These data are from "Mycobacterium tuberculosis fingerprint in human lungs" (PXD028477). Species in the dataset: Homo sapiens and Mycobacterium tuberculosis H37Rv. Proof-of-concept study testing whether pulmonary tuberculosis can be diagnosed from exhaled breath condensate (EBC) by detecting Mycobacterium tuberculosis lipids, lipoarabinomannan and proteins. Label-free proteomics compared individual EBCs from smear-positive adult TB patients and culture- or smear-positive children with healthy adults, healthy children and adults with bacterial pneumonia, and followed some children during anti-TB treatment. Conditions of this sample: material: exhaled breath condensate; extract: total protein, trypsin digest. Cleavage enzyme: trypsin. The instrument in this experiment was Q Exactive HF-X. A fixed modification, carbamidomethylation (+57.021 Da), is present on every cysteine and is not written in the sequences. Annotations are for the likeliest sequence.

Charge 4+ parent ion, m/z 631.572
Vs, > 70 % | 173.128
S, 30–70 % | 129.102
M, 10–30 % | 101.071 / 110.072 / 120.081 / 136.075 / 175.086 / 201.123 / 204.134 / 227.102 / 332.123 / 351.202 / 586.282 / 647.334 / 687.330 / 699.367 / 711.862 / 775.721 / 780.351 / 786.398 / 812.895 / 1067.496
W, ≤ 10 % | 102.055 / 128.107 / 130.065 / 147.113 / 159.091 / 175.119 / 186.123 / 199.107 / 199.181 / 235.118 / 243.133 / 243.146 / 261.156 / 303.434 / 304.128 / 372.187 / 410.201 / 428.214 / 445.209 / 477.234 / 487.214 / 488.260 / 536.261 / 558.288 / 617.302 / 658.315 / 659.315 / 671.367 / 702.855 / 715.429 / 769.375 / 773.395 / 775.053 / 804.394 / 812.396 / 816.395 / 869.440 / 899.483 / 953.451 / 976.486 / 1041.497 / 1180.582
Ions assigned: y1 at 147.113, y2 at 204.134, y3 at 351.202, y4 at 488.260, y5 at 617.302, y7 at 816.395, y8 at 953.451, y8^2+ at 477.234, y9 at 1067.496, y10 at 1180.582, y11^2+ at 647.334, y12^2+ at 711.862, y13^2+ at 812.895, y14^2+ at 869.440, y16^2+ at 976.486, y20^3+ at 775.053, b2 at 201.123, b7 at 687.330, b8 at 786.398, b9 at 899.483, y1-H2O at 129.102, y2-H2O at 186.123, y12-H2O^2+ at 702.855, b8-NH3 at 769.375, a2 at 173.128, EL internal at 243.133, GGK internal at 243.146, W[+15.9949]E-CO internal at 304.128, W[+15.9949]E internal at 332.123, GGKE internal at 372.187, IW[+15.9949]E internal at 445.209, IW[+15.9949]EL internal at 558.288, immonium Q at 101.071, immonium E at 102.055, immonium H at 110.072, immonium F at 120.081, immonium W at 159.091
ID: TVGGKEDVIW[+15.9949]ELLNHAQEHFGK, probability 90%
Modifications: oxidation on W10
Elemental formula: C113H171N31O35
Intensity explained: 69%
Bonds covered: 16 of 21
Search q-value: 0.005
Protein: Serotransferrin (TF, Q29443)